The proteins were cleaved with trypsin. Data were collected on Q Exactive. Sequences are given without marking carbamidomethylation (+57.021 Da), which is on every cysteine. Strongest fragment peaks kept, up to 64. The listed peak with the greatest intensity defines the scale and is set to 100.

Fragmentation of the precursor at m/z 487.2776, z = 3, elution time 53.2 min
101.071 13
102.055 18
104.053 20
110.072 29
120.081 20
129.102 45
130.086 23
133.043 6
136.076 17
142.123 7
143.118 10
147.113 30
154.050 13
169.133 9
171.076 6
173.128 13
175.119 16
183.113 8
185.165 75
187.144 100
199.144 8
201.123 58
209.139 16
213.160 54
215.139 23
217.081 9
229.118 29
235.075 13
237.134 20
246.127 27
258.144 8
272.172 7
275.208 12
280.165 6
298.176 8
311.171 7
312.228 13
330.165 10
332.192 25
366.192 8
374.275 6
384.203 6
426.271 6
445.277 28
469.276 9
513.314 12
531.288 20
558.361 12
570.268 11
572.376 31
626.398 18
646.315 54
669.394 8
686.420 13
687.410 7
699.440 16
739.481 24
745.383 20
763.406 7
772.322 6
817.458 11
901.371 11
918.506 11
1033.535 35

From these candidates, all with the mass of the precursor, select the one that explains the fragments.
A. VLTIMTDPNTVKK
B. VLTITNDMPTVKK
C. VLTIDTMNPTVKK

C = VLTIDTMNPTVKK. Matches (b and y ions) = 6 for A, 6 for B and 9 for C.

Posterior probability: 99%
Ion assignments: 147.113 y1, 275.208 y2, 374.275 y3, 572.376 y5, 686.420 y6, 817.458 y7, 918.506 y8, 1033.535 y9, 213.160 b2, 129.102 y1-H2O, 130.086 y1-NH3, 669.394 y6-NH3, 185.165 a2, 280.165 PTV-H2O internal, 298.176 PTV internal, 330.165 TID internal, 426.271 PTVK internal, 104.053 immonium M